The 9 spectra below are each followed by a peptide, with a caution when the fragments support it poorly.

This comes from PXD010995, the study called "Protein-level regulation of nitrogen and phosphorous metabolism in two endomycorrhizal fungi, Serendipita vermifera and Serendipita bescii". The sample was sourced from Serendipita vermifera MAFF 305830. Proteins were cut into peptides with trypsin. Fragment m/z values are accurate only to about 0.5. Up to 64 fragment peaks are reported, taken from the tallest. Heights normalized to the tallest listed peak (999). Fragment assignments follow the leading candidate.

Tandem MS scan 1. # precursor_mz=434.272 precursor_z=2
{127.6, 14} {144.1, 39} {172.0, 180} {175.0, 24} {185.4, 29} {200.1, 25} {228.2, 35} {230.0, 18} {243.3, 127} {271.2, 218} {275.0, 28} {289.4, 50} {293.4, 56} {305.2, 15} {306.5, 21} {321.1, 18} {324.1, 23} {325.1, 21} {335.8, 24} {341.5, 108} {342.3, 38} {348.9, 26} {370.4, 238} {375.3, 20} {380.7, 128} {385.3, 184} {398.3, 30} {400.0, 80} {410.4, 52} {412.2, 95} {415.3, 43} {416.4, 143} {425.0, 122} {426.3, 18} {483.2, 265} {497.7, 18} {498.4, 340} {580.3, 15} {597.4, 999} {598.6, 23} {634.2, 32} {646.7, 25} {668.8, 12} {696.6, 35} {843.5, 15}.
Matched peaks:
a2+: 144.1
b2+: 172.0
y1+: 175.0
a3+: 243.3
b3+: 271.2
y6++: 348.9
b4+: 370.4
y3+: 385.3
parent-H2O++: 425.0
b5+: 483.2
y4+: 498.4
y5+: 597.4
y5+ isotope: 598.6
y6+: 696.6
Assignment: [Carbamidomethyl]-GGVVLPLR
Conf.: moderate, 75%
Other contenders: something else [very low, 25%]

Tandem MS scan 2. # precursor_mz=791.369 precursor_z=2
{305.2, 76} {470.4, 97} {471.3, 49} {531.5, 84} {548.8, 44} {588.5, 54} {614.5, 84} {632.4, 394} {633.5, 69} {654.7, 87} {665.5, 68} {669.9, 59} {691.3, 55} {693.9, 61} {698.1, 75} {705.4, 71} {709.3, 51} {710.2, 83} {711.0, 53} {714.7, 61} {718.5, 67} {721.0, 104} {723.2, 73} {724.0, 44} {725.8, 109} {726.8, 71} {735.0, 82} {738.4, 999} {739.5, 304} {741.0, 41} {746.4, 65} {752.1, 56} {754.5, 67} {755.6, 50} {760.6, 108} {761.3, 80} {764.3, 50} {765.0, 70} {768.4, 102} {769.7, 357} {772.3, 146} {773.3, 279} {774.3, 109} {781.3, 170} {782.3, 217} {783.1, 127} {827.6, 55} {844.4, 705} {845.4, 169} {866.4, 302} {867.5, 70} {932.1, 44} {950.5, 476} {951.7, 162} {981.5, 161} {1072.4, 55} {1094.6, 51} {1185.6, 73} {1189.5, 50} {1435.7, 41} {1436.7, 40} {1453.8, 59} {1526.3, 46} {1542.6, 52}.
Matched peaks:
y3+: 305.2
b5-H2O+: 470.4
y5+: 531.5
y6+: 632.4
y6+ isotope: 633.5
y13++: 705.4
b7+: 738.4
b7+ isotope: 739.5
y14++: 741.0
parent-H2O++: 782.3
y8+: 844.4
y8+ isotope: 845.4
b9+: 950.5
y9+: 981.5
y10+: 1094.6
y11-H2O+: 1189.5
b14+: 1435.7
b14+ isotope: 1436.7
Assignment: TASDLIDPDTPESAK plus a sodium ion in place of a proton (+21.982 Da), site not determined
Conf.: high, 90%

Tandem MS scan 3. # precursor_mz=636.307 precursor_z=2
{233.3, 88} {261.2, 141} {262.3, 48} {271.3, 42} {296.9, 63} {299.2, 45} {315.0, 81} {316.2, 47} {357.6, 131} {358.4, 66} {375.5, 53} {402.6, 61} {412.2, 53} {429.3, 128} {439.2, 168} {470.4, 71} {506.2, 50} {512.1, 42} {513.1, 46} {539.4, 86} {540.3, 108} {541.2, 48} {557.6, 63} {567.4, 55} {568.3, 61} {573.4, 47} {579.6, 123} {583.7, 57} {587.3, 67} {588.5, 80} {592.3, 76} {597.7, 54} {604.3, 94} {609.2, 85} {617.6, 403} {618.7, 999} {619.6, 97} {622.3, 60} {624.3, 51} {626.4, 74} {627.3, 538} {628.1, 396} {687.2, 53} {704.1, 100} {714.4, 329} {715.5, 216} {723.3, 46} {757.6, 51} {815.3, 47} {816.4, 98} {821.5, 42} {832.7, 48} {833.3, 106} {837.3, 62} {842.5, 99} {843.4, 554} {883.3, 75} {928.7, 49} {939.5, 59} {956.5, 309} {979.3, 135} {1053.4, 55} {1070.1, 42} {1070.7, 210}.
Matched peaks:
b3-NH3+: 299.2
b4-NH3+: 412.2
b4+: 429.3
y3+: 439.2
b5-H2O+: 539.4
b5-NH3+: 540.3
b5-NH3+ isotope: 541.2
y4+: 568.3
y9++: 579.6
parent-H2O++: 627.3
b7-H2O+: 815.3
b7-NH3+: 816.4
b7+: 833.3
y6+: 843.4
y7-NH3+: 939.5
y7+: 956.5
b8-NH3+: 979.3
y8+: 1070.7
Assignment: NSNIQFQ[Deamidated]YTR
Conf.: low, 60%
Other contenders: NSNIQ[Deamidated]FQYTR [very low, 35%]
The doubt is over which residue is modified.

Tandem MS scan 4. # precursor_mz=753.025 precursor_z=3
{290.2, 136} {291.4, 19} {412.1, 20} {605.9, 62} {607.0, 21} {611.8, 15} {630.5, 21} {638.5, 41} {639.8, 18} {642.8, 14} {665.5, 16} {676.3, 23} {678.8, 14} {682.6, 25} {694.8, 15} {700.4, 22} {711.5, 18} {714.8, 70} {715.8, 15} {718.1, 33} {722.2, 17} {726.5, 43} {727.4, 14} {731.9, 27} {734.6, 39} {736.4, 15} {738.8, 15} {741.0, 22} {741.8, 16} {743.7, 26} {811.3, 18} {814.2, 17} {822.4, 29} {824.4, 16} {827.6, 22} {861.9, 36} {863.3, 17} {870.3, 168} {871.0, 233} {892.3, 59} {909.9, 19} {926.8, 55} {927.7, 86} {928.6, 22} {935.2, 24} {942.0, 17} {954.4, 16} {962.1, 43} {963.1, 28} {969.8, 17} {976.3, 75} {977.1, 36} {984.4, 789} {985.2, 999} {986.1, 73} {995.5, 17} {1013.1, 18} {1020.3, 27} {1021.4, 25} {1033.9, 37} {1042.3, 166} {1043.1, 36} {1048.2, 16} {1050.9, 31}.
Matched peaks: no assignments
Assignment: unassigned

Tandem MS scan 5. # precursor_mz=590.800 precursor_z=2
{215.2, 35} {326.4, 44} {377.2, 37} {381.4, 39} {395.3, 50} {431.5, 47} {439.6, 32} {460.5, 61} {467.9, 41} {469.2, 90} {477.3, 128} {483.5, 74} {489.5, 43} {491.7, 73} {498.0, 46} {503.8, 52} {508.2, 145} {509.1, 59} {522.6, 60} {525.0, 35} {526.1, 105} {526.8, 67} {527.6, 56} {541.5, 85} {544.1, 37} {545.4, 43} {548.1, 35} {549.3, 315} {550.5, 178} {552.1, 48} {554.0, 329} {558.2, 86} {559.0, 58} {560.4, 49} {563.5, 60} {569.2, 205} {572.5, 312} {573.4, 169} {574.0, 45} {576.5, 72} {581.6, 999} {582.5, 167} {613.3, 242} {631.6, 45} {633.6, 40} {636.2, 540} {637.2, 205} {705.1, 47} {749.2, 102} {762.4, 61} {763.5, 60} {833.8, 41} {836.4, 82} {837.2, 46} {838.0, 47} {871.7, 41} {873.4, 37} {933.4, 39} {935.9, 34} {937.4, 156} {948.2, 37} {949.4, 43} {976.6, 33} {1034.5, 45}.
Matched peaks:
y9++: 469.2
y10++ or b5-H2O+: 526.1
b5+: 544.1
y5+: 549.3
parent-H2O++: 581.6
b6-H2O+: 613.3
y6+: 636.2
y6+ isotope: 637.2
y7+: 749.2
y8+: 836.4
y8+ isotope: 837.2
y9+: 937.4
Assignment: ELTSLSPASM[Oxidation]K picked at isotope +1
Conf.: very high, 98%

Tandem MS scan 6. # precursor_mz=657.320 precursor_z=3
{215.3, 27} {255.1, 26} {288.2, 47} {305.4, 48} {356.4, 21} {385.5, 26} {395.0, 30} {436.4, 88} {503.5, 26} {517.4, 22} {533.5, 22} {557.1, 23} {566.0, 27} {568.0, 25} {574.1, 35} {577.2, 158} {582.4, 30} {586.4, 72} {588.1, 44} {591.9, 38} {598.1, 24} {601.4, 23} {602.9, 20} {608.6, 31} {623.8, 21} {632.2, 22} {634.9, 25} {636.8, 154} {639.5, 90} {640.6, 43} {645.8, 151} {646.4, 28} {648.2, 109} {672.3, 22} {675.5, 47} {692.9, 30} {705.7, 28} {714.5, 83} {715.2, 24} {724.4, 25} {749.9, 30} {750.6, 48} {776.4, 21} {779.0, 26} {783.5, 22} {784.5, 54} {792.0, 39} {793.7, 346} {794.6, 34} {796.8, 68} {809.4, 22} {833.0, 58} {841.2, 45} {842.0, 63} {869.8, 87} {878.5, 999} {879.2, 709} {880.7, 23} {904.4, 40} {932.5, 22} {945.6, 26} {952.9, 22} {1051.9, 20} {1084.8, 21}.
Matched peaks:
y2+: 288.2
y4+: 517.4
y11++: 577.2
y5+: 588.1
b13-H2O++: 639.5
b13++: 648.2
y6+: 675.5
y13++: 714.5
y14++: 749.9
y7+: 776.4
y15++: 793.7
y17-H2O++ or y17-NH3++: 869.8
y17++: 878.5
Assignment: TIGLSAFQPADATSANDLR and a sodium ion in place of a proton (+21.982 Da), position not fixed by the fragments
Conf.: high, 90%

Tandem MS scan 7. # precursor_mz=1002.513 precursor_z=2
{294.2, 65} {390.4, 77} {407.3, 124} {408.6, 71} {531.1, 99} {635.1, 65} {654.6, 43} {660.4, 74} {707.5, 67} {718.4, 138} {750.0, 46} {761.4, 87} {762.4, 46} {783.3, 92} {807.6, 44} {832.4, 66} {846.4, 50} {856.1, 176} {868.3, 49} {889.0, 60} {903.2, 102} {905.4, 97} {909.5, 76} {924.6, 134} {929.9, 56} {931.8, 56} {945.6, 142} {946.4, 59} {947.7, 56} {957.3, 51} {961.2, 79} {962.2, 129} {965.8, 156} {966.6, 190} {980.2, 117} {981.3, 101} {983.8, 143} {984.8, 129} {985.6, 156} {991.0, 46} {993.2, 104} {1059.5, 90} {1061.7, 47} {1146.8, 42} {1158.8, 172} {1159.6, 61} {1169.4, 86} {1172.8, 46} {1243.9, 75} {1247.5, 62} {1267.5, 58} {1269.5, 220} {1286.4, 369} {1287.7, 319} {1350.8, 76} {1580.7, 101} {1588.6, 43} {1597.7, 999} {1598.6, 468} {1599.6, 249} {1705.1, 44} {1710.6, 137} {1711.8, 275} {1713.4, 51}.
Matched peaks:
b2+: 294.2
b3+: 407.3
y4+: 531.1
y5+: 660.4
b6+: 718.4
y6+: 761.4
y6+ isotope: 762.4
y7+: 832.4
b7+: 846.4
y16++: 856.1
b8+: 903.2
y17++: 924.6
y8+: 945.6
parent-H2O++: 993.2
b10+: 1059.5
y11+: 1158.8
y11+ isotope: 1159.6
b11+: 1172.8
y12-NH3+: 1269.5
y12+: 1286.4
y15-NH3+: 1580.7
y15+: 1597.7
y15+ isotope: 1598.6
y16+: 1710.6
Assignment: [Carbamidomethyl]-VHLPVDQGGVLATENQNR
Conf.: moderate, 80%
Other contenders: something else [very low, 20%]

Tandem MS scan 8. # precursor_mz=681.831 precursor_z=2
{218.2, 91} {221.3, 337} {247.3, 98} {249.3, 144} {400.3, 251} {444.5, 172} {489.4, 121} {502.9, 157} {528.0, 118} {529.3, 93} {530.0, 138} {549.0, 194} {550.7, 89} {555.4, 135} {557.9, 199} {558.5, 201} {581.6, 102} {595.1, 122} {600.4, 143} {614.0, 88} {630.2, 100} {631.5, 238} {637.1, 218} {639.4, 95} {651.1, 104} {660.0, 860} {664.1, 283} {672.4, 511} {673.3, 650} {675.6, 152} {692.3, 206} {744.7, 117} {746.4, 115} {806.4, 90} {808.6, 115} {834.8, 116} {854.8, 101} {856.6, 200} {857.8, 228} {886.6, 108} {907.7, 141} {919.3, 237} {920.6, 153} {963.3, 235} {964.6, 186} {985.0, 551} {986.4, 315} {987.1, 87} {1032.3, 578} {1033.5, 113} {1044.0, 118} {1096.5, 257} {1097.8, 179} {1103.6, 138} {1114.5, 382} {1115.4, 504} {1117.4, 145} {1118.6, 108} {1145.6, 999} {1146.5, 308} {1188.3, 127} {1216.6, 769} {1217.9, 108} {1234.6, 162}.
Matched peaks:
y2+: 218.2
a2+: 221.3
b2+: 249.3
y4+: 444.5
y9++: 557.9
y10++: 631.5
parent-H2O++: 672.4
y6-NH3+: 692.3
y7+: 856.6
b7+: 919.3
b8+: 1032.3
b8+ isotope: 1033.5
y9-H2O+: 1096.5
y9+: 1114.5
b9+: 1145.6
b9+ isotope: 1146.5
b10+: 1216.6
Assignment: TFEEFNEIIAK and a sodium ion in place of a proton (+21.982 Da), position not fixed by the fragments
Conf.: high, 90%

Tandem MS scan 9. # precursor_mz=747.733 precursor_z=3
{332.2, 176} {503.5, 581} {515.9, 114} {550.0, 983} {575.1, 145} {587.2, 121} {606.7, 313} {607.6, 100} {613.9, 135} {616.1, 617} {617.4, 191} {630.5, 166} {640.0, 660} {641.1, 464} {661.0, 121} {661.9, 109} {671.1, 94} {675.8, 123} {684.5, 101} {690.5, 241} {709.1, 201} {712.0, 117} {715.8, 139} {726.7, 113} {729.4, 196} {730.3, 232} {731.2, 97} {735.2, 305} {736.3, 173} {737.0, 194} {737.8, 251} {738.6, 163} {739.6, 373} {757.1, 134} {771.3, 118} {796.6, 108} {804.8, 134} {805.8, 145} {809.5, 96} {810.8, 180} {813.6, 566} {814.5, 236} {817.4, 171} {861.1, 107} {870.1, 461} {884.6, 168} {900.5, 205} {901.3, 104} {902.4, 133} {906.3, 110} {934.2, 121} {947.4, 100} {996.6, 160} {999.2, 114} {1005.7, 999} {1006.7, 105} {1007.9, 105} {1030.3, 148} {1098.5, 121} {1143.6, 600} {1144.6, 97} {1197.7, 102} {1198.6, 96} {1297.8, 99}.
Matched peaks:
y5+: 503.5
y11++: 550.0
y12++: 606.7
y6+: 616.1
y13++: 671.1
y7+: 729.4
y14++: 735.2
b15++: 757.1
y15++: 771.3
b16++: 813.6
b17-H2O++: 861.1
b17++: 870.1
y18++: 900.5
b20-H2O++: 996.6
b20++: 1005.7
b10+: 1030.3
y11+: 1098.5
b11+: 1143.6
b11+ isotope: 1144.6
Assignment: LITNTASAEELPQSGLIN[Deamidated]GVGR
Conf.: high, 90%